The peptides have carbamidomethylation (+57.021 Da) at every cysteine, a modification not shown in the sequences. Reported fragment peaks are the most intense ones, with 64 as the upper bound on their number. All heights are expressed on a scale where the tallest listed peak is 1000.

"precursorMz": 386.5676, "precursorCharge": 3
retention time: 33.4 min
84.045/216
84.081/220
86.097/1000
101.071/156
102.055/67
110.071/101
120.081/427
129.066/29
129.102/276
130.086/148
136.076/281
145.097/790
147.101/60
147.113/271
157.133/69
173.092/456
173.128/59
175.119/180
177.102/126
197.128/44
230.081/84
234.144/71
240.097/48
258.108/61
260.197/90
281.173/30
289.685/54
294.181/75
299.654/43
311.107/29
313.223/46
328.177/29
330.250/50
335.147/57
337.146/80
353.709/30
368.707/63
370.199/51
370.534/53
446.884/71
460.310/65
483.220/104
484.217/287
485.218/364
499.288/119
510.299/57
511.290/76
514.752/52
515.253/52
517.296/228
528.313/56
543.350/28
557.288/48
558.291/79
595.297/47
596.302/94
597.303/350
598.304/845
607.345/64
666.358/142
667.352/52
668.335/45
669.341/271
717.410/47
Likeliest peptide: KALQSLEQLK 0.99
Modifications: none; Calculated monoisotopic mass: 1156.6816 Da; Intensity explained: 32%; Cleavages seen: 6 of 9; Taxon: Nasonia vitripennis; Observed mass: 1156.681 Da; Residues whose order the peaks leave open: K1-L3, E7-Q8
Peak labels: [(147.11, "y1"), (260.20, "y2"), (517.30, "y4"), (717.41, "y6"), (313.22, "b3"), (528.31, "b5"), (129.10, "y1-H2O"), (130.09, "y1-NH3"), (499.29, "y4-H2O"), (510.30, "b5-H2O"), (511.29, "b5-NH3"), (84.05, "imm E-H2O"), (84.08, "imm K-NH3"), (86.10, "imm L/I"), (101.07, "imm Q"), (102.06, "imm E")]

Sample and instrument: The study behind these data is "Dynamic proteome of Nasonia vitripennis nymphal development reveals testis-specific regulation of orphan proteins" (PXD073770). Source organism: Nasonia vitripennis. Proteolysis: trypsin. Instrument used: Q Exactive HF.